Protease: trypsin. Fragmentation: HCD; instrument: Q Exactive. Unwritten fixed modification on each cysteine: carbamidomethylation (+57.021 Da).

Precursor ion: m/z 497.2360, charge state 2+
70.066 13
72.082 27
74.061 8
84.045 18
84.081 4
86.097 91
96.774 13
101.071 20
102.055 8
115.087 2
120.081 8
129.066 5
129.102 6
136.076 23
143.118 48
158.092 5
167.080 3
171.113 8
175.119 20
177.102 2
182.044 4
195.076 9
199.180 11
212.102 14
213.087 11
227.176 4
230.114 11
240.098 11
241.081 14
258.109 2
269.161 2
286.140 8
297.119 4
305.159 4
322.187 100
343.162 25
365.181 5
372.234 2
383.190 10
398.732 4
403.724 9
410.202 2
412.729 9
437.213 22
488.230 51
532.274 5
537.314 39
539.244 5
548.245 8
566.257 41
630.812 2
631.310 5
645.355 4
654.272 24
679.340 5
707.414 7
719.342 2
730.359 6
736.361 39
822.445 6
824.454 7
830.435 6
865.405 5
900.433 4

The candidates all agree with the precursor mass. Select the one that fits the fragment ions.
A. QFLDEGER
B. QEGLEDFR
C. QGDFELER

The peptide is QEGLEDFR (B).

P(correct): 99%
Labelled peaks:
84.045: immonium E-H2O
86.097: immonium L/I
101.071: a1
102.055: immonium E
120.081: immonium F
143.118: internal-GL-CO
158.092: y1-NH3
171.113: internal-GL
175.119: y1
230.114: a2
240.098: b2-H2O
241.081: b2-NH3
258.109: b2
297.119: b3-H2O
305.159: y2-NH3
322.187: y2
410.202: b4-H2O
437.213: y3
488.230: precursor-H2O 2+
539.244: b5-H2O
548.245: y4-H2O
566.257: y4
654.272: b6-H2O
679.340: y5
719.342: y6-NH3
736.361: y6
865.405: y7